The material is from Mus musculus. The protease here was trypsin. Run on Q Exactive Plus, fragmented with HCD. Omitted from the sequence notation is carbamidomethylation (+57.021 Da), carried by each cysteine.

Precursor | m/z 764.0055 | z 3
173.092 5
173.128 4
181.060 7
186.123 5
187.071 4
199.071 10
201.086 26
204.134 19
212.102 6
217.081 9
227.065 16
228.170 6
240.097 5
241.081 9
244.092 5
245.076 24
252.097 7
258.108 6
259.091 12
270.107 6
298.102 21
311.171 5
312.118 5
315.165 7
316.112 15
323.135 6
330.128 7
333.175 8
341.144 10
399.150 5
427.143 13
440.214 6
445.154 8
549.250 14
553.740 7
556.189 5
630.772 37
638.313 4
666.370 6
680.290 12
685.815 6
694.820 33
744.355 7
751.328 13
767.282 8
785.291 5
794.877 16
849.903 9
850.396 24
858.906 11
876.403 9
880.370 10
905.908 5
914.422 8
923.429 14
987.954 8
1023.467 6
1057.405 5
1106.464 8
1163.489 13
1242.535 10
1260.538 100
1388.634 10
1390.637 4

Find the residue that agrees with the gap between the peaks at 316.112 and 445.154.
Taking the difference yields 129.042, in agreement with glutamate (E), residue mass 129.043.

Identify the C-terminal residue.
The residue is lysine (K).

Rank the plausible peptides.
EDAEEQTVKPGPEEAMSEEGK - 0.99

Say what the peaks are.
173.092  internal-AE-CO
186.123  y(2)-H2O
187.071  internal-DA
201.086  internal-AE
204.134  y(2)
217.081  a(2)
227.065  b(2)-H2O
228.170  internal-VK
240.097  internal-EQ-H2O
241.081  internal-EE-H2O
245.076  b(2)
258.108  internal-EQ
259.091  internal-EE
298.102  b(3)-H2O
312.118  internal-AEE-H2O
315.165  y(3)-H2O
316.112  b(3)
330.128  internal-AEE
333.175  y(3)
427.143  b(4)-H2O
445.154  b(4)
549.250  y(5)
553.740  y(10)^2
556.189  b(5)-H2O
630.772  y(12)^2
680.290  y(6)
685.815  y(13)-H2O^2
694.820  y(13)^2
744.355  y(14)^2
751.328  y(7)
785.291  b(7)-H2O
794.877  y(15)^2
849.903  y(16)-H2O^2
850.396  y(16)-NH3^2
858.906  y(16)^2
880.370  y(8)
914.422  y(17)-H2O^2
923.429  y(17)^2
987.954  y(18)^2
1023.467  y(19)^2
1106.464  y(10)
1163.489  y(11)
1242.535  y(12)-H2O
1260.538  y(12)
1388.634  y(13)